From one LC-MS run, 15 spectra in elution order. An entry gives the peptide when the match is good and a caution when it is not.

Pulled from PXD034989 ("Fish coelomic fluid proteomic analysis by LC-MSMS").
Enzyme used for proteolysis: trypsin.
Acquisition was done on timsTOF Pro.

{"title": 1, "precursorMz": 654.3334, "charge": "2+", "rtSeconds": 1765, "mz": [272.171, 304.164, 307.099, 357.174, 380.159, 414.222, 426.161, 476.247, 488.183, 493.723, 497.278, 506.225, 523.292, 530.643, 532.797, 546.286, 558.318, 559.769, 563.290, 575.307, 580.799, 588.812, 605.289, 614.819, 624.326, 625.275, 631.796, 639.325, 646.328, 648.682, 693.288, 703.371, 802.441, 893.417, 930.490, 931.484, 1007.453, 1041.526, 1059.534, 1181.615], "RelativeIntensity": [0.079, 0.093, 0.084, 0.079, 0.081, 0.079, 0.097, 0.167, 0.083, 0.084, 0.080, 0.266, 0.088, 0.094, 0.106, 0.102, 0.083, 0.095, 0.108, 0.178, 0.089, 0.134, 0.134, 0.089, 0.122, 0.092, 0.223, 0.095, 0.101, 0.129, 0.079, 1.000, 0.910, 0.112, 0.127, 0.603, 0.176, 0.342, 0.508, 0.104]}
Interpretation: FTQEVQVTEAR
Estimated probability: 0.99
Elemental formula: C56H90N16O20 | Calculated mass: 1306.6517 Da | Precursor error: +0.4 ppm | Share of listed intensity explained: 59%
Peak assignments: [(703.371, "y6"), (802.441, "y7"), (931.484, "y8"), (1059.534, "y9"), (1041.526, "y9-H2O"), (506.225, "b4"), (575.307, "y5"), (476.247, "y4"), (605.289, "b5"), (580.799, "y10(2+)"), (357.174, "internal QEV")]

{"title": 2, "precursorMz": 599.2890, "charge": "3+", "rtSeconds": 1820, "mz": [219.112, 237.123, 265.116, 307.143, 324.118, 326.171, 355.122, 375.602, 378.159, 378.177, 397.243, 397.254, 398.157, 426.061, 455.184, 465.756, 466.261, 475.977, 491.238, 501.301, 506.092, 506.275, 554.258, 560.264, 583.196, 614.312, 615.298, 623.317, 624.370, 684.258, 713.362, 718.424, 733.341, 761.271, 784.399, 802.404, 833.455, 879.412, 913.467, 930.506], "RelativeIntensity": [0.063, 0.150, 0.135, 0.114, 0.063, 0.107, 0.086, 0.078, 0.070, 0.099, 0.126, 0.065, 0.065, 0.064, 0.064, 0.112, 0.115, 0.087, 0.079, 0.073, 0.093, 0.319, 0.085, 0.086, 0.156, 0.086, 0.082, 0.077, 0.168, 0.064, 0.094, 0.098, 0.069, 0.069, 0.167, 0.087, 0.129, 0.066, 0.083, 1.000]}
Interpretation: TYETGQGEPDLVKAC(cam)K
Estimated probability: 0.90
Elemental formula: C76H122N20O28S | Calculated mass: 1794.8458 Da | Precursor error: -0.4 ppm | Share of listed intensity explained: 55%
Peak assignments: [(930.506, "y8"), (506.275, "y4"), (624.370, "internal PDLVKA"), (237.123, "a2"), (265.116, "b2"), (833.455, "y7"), (466.261, "y8(2+) M+1"), (307.143, "y2"), (465.756, "y8(2+)"), (326.171, "internal PDL"), (378.177, "y3"), (718.424, "y6"), (614.312, "y11-NH3(2+)"), (913.467, "y8-NH3")]

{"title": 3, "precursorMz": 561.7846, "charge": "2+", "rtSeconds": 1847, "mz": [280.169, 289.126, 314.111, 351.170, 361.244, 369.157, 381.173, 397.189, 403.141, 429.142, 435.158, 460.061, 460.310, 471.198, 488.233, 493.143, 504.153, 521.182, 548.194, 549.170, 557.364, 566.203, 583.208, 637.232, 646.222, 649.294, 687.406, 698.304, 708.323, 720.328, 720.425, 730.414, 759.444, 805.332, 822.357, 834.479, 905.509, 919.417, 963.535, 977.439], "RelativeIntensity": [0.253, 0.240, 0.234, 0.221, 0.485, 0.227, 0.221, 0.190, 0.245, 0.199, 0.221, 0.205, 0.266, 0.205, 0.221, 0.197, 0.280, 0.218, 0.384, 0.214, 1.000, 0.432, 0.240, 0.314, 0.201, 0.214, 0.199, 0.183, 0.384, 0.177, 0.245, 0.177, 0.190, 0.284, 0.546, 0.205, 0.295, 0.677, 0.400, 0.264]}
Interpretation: C(cam)GANYPVTIK
Estimated probability: 0.99
Elemental formula: C49H79N13O15S | Calculated mass: 1121.5539 Da | Precursor error: +0.6 ppm | Share of listed intensity explained: 34%
Peak assignments: [(557.364, "y5"), (361.244, "y3"), (566.203, "b5"), (548.194, "b5-H2O"), (905.509, "y8"), (460.310, "y4"), (403.141, "b4"), (720.425, "y6"), (549.170, "b5-NH3"), (834.479, "y7"), (646.222, "b6-NH3")]

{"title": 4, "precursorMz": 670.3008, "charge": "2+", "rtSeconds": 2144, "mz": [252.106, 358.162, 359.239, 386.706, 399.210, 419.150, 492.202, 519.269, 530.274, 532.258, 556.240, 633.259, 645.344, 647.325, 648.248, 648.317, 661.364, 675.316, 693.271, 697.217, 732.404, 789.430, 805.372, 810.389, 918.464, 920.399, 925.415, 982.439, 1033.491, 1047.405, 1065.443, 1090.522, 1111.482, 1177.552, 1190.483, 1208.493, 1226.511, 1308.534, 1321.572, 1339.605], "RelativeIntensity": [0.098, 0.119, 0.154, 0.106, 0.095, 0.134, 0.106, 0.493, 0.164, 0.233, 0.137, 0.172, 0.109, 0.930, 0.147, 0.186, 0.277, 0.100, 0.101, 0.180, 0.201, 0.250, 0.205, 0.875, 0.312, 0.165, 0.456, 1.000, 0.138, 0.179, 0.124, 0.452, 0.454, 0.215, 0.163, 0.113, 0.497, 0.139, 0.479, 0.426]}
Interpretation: LDEGDYQC(cam)IAR
Estimated probability: 0.99
Elemental formula: C55H86N16O21S | Calculated mass: 1338.5874 Da | Precursor error: -0.3 ppm | Share of listed intensity explained: 49%
Peak assignments: [(982.439, "y8"), (647.325, "y5"), (810.389, "y6"), (1226.511, "y10"), (519.269, "y4"), (925.415, "y7"), (1111.482, "y9"), (359.239, "y3"), (556.240, "y9(2+)"), (358.162, "b3"), (1208.493, "y10-H2O"), (693.271, "b6")]
Likely also present: YSGDEGALQC(cam)LK, charge 2, m/z 670.81; its peaks: y5 661.364, y6 732.404, y7 789.430, y8 918.464, y9 1033.491, y10 1090.522, y11 1177.552

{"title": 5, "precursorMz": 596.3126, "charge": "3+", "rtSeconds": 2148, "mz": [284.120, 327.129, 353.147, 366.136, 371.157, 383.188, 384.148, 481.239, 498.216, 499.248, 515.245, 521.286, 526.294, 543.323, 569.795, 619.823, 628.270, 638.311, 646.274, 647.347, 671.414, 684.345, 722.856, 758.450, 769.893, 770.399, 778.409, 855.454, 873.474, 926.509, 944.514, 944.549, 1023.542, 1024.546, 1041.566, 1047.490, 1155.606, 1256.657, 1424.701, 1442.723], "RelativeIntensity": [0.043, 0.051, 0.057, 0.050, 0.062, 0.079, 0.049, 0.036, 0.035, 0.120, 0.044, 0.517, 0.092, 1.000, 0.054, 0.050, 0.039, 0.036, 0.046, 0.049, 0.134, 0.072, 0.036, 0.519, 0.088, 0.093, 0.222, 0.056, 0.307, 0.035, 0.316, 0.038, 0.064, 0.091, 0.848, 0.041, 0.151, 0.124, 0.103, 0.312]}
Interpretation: VMLGETNPADSKPGTIR picked at isotope +1
Estimated probability: 0.90
Elemental formula: C75H128N22O26S | Calculated mass: 1784.9091 Da | Share of listed intensity explained: 86%
Peak assignments: [(543.323, "y5"), (1041.566, "y10"), (758.450, "y7"), (521.286, "y10(2+)"), (944.514, "y9"), (1442.723, "y14"), (873.474, "y8"), (778.409, "y15(2+)"), (1155.606, "y11"), (671.414, "y6"), (1256.657, "y12"), (499.248, "internal PADSK"), (1424.701, "y14-H2O"), (770.399, "y15-NH3(2+) M+1"), (526.294, "y5-NH3"), (1024.546, "y10-NH3"), (769.893, "y15-NH3(2+)"), (684.345, "y13-H2O(2+)"), (371.157, "internal PADS"), (569.795, "y11-NH3(2+)"), (619.823, "y12-H2O(2+)"), (926.509, "y9-H2O")]

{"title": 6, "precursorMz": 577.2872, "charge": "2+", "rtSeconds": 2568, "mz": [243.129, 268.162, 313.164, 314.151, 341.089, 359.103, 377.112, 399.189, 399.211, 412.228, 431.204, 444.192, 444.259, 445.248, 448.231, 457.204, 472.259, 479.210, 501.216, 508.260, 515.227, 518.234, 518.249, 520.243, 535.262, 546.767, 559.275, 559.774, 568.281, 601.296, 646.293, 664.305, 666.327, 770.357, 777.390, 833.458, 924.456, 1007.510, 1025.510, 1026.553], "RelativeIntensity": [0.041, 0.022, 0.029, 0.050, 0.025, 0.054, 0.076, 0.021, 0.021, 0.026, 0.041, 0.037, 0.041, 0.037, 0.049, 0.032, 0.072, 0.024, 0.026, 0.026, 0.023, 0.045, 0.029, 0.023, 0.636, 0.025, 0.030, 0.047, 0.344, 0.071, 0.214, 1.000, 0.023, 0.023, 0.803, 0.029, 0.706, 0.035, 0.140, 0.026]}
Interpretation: QTFLESC(cam)IR
Estimated probability: 0.99
Elemental formula: C49H80N14O16S | Calculated mass: 1152.5597 Da | Precursor error: +0.1 ppm | Share of listed intensity explained: 83%
Peak assignments: [(664.305, "y5"), (777.390, "y6"), (924.456, "y7"), (535.262, "y4"), (568.281, "parent-H2O(2+)"), (646.293, "y5-H2O"), (1025.510, "y8"), (377.112, "internal ESC(cam)"), (601.296, "b5-H2O"), (359.103, "internal ESC(cam)-H2O"), (448.231, "y3"), (518.234, "y4-NH3"), (431.204, "y3-NH3")]

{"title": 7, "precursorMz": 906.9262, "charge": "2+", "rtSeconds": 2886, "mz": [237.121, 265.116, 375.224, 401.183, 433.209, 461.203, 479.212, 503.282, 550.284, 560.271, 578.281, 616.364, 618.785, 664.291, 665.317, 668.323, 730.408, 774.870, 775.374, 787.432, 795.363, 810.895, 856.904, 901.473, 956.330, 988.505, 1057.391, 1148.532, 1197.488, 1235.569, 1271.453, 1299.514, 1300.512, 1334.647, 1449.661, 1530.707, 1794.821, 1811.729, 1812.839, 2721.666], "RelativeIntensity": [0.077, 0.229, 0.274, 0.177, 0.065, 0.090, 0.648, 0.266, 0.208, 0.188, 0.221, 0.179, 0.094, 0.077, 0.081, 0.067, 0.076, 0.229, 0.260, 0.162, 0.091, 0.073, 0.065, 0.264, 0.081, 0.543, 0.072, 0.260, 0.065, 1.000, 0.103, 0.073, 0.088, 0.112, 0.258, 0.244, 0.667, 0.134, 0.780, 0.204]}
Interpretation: TYVDVSC(cam)SNGNLQIDK
Estimated probability: 0.99
Elemental formula: C75H121N21O29S | Calculated mass: 1811.8360 Da | Precursor error: +1.0 ppm | Share of listed intensity explained: 76%
Peak assignments: [(1235.569, "y11"), (1812.839, "parent"), (479.212, "b4"), (988.505, "y9"), (375.224, "y3"), (503.282, "y4"), (901.473, "y8"), (775.374, "y14(2+) M+1"), (1148.532, "y10"), (1449.661, "y13"), (1530.707, "y14-H2O"), (265.116, "b2"), (774.870, "y14(2+)"), (578.281, "b5"), (550.284, "a5"), (560.271, "b5-H2O"), (616.364, "y5"), (787.432, "y7"), (1334.647, "y12"), (461.203, "b4-H2O"), (665.317, "b6"), (237.121, "a2"), (730.408, "y6"), (1197.488, "b11")]

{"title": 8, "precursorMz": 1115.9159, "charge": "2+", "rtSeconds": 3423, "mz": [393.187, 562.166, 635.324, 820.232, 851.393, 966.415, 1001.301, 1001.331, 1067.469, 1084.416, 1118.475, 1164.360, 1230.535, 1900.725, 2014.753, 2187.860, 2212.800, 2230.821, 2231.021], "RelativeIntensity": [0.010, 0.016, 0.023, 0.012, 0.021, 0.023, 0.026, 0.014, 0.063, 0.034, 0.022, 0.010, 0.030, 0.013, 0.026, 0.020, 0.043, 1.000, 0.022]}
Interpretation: SEDDDEM(ox)YYTDSEEIMSR
Estimated probability: 0.90
Elemental formula: C89H131N21O42S2 | Calculated mass: 2229.8202 Da | Precursor error: -1.3 ppm | Share of listed intensity explained: 88% | Source protein: Complement C3-like (LOC109052108, A0A9Q9YH83)
Peak assignments: [(2230.821, "parent"), (1067.469, "y9"), (1230.535, "y10"), (2014.753, "y16"), (1001.301, "b8"), (966.415, "y8"), (635.324, "y5"), (851.393, "y7"), (562.166, "b5"), (820.232, "b7-H2O"), (1164.360, "b9"), (393.187, "y3")]

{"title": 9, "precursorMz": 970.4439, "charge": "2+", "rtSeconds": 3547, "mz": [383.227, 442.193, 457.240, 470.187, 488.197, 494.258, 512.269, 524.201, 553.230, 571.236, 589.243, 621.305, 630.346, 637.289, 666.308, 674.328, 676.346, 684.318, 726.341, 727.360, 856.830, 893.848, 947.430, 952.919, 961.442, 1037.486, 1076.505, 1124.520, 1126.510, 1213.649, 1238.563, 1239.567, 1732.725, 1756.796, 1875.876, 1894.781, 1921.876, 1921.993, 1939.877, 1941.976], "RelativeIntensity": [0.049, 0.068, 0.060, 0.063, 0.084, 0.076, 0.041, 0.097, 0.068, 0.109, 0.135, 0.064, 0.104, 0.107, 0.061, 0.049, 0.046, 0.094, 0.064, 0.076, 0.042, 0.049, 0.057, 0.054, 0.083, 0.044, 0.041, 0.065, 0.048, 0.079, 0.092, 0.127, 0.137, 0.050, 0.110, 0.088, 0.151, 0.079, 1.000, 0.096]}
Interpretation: EGDSVTINSGLTEIM(ox)DDK
Estimated probability: 0.45
Other candidates: EGDSVTLNSGLTEIM(ox)DDK - 0.45
Peak assignments, taking the likeliest candidate: [(1939.877, "parent"), (589.243, "b6"), (1239.567, "y11 M+1"), (571.236, "b6-H2O"), (637.289, "y5"), (524.201, "y4"), (684.318, "b7-H2O"), (1238.563, "y11"), (488.197, "b5"), (961.442, "parent-H2O(2+)"), (1124.520, "y10"), (470.187, "b5-H2O"), (1037.486, "y9")]

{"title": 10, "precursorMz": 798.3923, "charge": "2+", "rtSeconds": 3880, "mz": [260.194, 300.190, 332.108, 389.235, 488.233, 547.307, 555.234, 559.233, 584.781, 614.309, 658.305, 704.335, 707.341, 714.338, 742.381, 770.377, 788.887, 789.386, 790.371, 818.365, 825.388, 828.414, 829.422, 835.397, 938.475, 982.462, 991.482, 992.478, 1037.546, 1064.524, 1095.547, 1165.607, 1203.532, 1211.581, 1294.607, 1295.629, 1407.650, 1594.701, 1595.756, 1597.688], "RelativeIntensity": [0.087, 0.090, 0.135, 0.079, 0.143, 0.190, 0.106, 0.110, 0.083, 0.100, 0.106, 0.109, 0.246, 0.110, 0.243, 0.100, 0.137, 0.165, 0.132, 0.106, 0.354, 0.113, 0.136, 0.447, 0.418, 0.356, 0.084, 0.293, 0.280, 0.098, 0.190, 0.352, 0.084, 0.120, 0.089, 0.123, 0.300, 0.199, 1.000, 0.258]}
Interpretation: SDEVQVIC(cam)ASVNFK
Estimated probability: 0.90
Elemental formula: C68H110N18O24S | Calculated mass: 1594.7661 Da | Precursor error: +2.5 ppm | Share of listed intensity explained: 24%
Peak assignments: [(938.475, "y8"), (825.388, "y7"), (1165.607, "y10"), (1037.546, "y9"), (789.386, "parent-H2O(2+)"), (332.108, "b3"), (559.233, "b5"), (658.305, "b6")]

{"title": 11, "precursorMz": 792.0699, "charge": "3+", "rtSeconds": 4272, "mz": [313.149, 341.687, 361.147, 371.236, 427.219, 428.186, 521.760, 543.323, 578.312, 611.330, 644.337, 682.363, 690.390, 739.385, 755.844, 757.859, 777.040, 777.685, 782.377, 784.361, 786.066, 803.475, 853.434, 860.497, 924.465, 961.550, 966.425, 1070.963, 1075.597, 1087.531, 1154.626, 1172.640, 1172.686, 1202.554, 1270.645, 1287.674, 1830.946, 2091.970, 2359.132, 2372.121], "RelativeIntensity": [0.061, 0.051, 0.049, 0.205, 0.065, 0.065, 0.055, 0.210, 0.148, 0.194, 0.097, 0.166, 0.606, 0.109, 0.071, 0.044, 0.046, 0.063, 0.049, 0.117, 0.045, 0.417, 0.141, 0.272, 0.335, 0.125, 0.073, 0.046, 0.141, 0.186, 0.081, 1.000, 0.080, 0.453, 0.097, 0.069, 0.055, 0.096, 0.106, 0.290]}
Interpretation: HVFLNAGNAYDPNTGIFTAPVR
Estimated probability: 0.99
Elemental formula: C108H160N30O31 | Calculated mass: 2373.1866 Da | Precursor error: +0.5 ppm | Share of listed intensity explained: 81%
Peak assignments: [(1172.640, "y11"), (690.390, "y6"), (1202.554, "b11"), (803.475, "y7"), (924.465, "b9"), (860.497, "y8"), (543.323, "y5"), (371.236, "y3"), (611.330, "b5"), (1087.531, "b10"), (682.363, "b6"), (578.312, "y11-NH3(2+)"), (1075.597, "y10"), (853.434, "b8"), (961.550, "y9"), (739.385, "b7"), (644.337, "y12(2+)"), (1270.645, "y12-NH3"), (1154.626, "y11-H2O"), (1287.674, "y12"), (427.219, "b8(2+)"), (313.149, "internal PNT"), (341.687, "b6(2+)"), (786.066, "parent-H2O(3+)"), (757.859, "b14(2+)")]

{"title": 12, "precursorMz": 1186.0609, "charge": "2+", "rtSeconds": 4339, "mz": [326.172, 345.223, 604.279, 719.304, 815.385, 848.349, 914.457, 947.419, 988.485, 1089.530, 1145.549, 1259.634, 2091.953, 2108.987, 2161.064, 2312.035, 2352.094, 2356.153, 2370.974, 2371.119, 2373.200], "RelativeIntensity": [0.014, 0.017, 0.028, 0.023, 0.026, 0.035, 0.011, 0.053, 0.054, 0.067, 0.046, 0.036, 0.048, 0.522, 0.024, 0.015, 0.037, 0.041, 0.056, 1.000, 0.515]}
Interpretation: YVPLDQM(ox)YSLVVVEDNSNNR
Estimated probability: 0.90
Elemental formula: C102H159N27O36S | Calculated mass: 2370.1162 Da | Precursor error: -3.8 ppm | Share of listed intensity explained: 66%
Peak assignments: [(2371.119, "parent"), (2108.987, "y18"), (947.419, "y8"), (2091.953, "y18-NH3"), (1145.549, "y10"), (848.349, "y7"), (604.279, "y5"), (719.304, "y6"), (326.172, "internal PLD")]

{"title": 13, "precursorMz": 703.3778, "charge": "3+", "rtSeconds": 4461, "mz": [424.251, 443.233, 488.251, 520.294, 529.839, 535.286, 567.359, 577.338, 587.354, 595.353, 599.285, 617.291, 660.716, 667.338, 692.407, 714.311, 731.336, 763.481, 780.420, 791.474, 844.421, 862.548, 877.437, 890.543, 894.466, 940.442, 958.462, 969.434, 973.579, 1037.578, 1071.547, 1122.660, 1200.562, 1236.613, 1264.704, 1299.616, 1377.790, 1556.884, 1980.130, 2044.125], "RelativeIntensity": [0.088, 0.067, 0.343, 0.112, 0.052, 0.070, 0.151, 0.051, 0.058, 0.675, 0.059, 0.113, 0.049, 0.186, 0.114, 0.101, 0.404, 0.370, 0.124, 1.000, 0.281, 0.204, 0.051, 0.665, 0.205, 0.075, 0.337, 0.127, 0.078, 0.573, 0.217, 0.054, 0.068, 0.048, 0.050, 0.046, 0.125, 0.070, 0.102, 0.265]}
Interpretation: DLRPIPVVM(ox)INLNEPM(ox)PK
Estimated probability: 0.99
Elemental formula: C93H158N24O27S2 | Calculated mass: 2107.1170 Da | Precursor error: -2.6 ppm | Share of listed intensity explained: 86%
Peak assignments: [(791.474, "b7"), (595.353, "b5"), (890.543, "b8"), (1037.578, "b9"), (731.336, "y6"), (763.481, "a7"), (488.251, "y4"), (958.462, "y8"), (844.421, "y7"), (1071.547, "y9"), (894.466, "y8-CH4SO"), (862.548, "a8"), (667.338, "y6-CH4SO"), (567.359, "a5"), (1377.790, "b12"), (780.420, "y7-CH4SO"), (692.407, "b6"), (617.291, "y5"), (714.311, "y6-NH3"), (424.251, "y4-CH4SO"), (973.579, "b9-CH4SO"), (1556.884, "b14-CH4SO"), (1200.562, "y10-H2O"), (443.233, "internal PVVM(ox)"), (599.285, "y5-H2O"), (577.338, "b5-H2O"), (1264.704, "b11")]

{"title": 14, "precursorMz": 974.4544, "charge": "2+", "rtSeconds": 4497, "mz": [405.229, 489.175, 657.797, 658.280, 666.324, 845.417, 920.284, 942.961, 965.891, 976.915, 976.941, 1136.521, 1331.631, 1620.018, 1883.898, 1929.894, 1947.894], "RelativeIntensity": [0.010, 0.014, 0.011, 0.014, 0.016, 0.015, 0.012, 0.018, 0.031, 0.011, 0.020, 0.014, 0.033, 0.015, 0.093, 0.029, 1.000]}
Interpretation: (ac)-MEWKPM(ox)EINPEMLNK
Estimated probability: 0.90
Elemental formula: C85H134N20O26S3 | Calculated mass: 1946.8940 Da | Precursor error: +0.1 ppm | Share of listed intensity explained: 80%
Peak assignments: [(1947.894, "parent"), (1331.631, "y11"), (666.324, "y11(2+)"), (845.417, "y7"), (489.175, "b3"), (657.797, "b10(2+)")]

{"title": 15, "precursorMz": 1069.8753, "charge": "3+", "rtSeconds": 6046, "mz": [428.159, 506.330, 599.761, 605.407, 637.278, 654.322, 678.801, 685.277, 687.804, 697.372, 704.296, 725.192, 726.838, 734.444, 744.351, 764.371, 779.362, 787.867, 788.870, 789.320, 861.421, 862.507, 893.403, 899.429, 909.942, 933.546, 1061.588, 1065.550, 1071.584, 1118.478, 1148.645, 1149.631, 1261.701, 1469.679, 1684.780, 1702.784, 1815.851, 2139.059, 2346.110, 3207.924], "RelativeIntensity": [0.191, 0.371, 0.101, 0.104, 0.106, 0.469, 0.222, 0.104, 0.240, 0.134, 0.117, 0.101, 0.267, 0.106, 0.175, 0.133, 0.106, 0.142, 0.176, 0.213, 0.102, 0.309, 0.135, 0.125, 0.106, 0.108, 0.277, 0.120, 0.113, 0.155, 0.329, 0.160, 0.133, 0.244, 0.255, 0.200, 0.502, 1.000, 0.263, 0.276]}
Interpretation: EPTM(ox)DISPETVGTLSQIMLSQAQEVFVLK
Estimated probability: 0.90
Elemental formula: C140H231N33O48S2 | Calculated mass: 3206.6091 Da | Precursor error: -1.6 ppm | Share of listed intensity explained: 39%
Peak assignments: [(1815.851, "b17"), (506.330, "y4"), (1148.645, "y10"), (862.507, "y7"), (1061.588, "y9"), (2346.110, "b22"), (1684.780, "b16-H2O"), (1469.679, "b14-H2O"), (1702.784, "b16"), (1261.701, "y11"), (933.546, "y8"), (734.444, "y6"), (605.407, "y5"), (685.277, "b6-H2O")]